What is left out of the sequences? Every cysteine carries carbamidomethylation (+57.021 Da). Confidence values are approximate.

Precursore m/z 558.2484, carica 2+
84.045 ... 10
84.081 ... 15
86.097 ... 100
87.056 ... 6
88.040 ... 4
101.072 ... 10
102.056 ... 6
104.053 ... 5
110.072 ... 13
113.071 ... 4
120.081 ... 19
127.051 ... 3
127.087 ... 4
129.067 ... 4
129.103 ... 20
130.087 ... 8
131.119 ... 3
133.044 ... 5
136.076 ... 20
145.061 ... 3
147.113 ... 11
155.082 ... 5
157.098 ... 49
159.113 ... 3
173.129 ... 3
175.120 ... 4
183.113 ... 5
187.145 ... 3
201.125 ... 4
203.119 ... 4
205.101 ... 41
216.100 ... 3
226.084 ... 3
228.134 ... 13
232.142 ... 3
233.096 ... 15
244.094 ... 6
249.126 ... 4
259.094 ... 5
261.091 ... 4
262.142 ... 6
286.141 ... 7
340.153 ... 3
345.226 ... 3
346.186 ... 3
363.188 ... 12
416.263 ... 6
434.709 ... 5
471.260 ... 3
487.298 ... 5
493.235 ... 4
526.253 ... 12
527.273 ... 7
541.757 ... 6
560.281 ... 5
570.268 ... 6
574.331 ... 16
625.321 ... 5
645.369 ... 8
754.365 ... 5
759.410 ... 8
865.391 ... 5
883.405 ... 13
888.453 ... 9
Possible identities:
#1 TMEEVYTDK [confident, 99%]
Modifications: none; Bond coverage: 7 of 8; Observed mass: 1114.482 Da
Peak identities: 147.113 [y1] | 262.142 [y2] | 363.188 [y3] | 526.253 [y4] | 625.321 [y5] | 754.365 [y6] | 883.405 [y7] | 233.096 [b2] | 129.103 [y1-H2O] | 130.087 [y1-NH3] | 865.391 [y7-H2O] | 205.101 [a2] | 84.045 [immonium E-H2O] | 84.081 [immonium K-NH3] | 88.040 [immonium D] | 102.056 [immonium E] | 104.053 [immonium M] | 136.076 [immonium Y]

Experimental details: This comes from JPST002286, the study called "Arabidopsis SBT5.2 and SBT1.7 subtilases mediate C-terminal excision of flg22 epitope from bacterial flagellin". Sample conditions: organism: Arabidopsis thaliana; strain: Columbia; material: submerged culture medium; genotype: wild type; medium: B5 liquid medium with 1% sucrose; extract: Lys-C/trypsin digest. Digested with trypsin. Acquisition details: instrument Q Exactive, fragmentation HCD.